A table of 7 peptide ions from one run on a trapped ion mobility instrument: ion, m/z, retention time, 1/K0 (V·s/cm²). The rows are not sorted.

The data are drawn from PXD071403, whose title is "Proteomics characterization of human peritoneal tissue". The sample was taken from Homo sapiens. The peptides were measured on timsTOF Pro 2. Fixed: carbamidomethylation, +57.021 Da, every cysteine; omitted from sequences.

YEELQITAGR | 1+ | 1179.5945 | 16.6 min | 1.467
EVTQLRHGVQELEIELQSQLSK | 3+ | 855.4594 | 33.4 min | 0.972
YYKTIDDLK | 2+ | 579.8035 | 12.4 min | 0.905
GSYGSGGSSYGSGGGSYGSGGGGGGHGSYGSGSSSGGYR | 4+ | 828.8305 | 10.8 min | 1.027
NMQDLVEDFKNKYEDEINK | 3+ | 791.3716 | 32.4 min | 0.929
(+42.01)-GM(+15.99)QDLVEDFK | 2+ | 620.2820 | 33.8 min | 0.893
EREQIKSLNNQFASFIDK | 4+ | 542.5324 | 24.5 min | 0.805